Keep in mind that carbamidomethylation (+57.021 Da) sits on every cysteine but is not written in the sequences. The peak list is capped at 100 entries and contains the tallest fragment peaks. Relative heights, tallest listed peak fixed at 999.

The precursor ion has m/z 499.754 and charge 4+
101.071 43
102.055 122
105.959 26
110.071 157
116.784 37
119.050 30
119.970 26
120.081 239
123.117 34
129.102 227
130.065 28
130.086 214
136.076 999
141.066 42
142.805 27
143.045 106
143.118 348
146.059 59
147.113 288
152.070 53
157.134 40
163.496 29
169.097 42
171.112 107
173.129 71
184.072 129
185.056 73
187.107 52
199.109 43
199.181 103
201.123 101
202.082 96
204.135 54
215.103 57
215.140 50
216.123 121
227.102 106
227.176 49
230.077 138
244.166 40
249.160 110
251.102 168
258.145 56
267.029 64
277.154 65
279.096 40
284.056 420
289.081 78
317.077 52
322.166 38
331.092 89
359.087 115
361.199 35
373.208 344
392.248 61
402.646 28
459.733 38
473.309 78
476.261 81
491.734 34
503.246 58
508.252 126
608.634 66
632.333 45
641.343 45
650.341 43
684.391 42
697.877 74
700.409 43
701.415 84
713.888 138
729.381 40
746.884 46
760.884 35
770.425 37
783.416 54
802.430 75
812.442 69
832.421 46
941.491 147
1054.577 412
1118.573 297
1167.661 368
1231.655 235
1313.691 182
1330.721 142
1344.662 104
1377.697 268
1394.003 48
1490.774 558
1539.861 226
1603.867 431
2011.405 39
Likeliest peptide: NDYLLSFRPVRM[Oxidation]DPEK - 0.90
PTMs: oxidation on M12
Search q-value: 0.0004
Protein match: Beta-crystallin B1 (crybb1l1, E7F8M1)
Taxon: Danio rerio
Measured neutral mass: 1994.987 Da
Stretches of unproven order: S6-D13, P14-E15
Interpreted peaks: 136.076 is Imm-Y; 1490.774 is y12+; 1603.867 is y13+; 373.208 is y3+; 147.113 is y1+; 1377.697 is y11+; 120.081 is Imm-F; 129.102 is y1-H2O+; 1539.861 is y13-CH4SO+; 130.086 is y1-NH3+; 1313.691 is y11-CH4SO+; 941.491 is y15++; 230.077 is b2+; 102.055 is Imm-E; 202.082 is a2+; 802.430 is y13++; 258.145 is y2-H2O+; 187.107 is y3++

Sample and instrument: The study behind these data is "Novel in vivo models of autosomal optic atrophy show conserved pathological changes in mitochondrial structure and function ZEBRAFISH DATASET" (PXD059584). Sample from Danio rerio. Experimental condition: material: larval heads. Digestion protease: trypsin. Which instrument? Q Exactive. The software merged each recognised isotope cluster into one peak at charge 1.